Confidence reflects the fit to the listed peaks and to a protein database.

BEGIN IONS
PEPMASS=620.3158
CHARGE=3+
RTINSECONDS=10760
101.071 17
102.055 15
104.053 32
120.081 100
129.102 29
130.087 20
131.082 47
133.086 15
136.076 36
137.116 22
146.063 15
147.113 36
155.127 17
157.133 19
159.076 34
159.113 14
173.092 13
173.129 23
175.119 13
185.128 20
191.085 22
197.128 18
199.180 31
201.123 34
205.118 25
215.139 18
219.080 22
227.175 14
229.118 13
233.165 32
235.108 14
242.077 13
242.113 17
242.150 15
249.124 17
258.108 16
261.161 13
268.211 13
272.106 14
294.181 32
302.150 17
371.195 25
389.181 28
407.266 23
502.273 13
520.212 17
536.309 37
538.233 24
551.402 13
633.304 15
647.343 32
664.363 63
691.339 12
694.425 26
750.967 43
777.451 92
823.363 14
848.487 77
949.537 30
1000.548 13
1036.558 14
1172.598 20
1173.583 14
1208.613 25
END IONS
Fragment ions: Imm-Q 101.071, Imm-E 102.055, Imm-M 104.053, Imm-F 120.081, y1-H2O 129.102, y1-NH3 130.087, int(SA-CO) 131.082, y1 147.113, int(AI-CO) 157.133, int(SA) 159.076, int(AT) 173.092, int(AI) 185.128, a2 191.085, b2 219.080, int(FI-CO) 233.165, int(IQ) 242.150, int(TF) 249.124, int(QE) 258.108, int(FI) 261.161, b3-H2O 272.106, y2 294.181, int(IQE) 371.195, y3 407.266, y4 536.309, b5 538.233, b6-H2O 633.304, y5-NH3 647.343, y5 664.363, y6 777.451, b8 823.363, y7 848.487, y8 949.537, y9 1036.558, y11 1208.613
ID: MSATFIGN(deam)STAIQELFK (0.99)
Elemental formula: C83H131N19O27S; Error: +3.9 ppm; Bond coverage: 12 of 16; Precursor neutral mass: 1857.926 Da; Order not fixed by the main ion series: M1-S2, A3-F5, G7-N8

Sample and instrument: The sample was obtained from Homo sapiens. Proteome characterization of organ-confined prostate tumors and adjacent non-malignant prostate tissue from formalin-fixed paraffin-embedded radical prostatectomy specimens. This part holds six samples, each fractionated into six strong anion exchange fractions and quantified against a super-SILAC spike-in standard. Experimental condition: material: prostate tissue, FFPE radical prostatectomy; extract: whole cell protein extract, FASP digest; method: super-SILAC spike-in, SAX fractionation, Q Exactive. The peptides result from digestion with trypsin. Peptide fragmentation: HCD.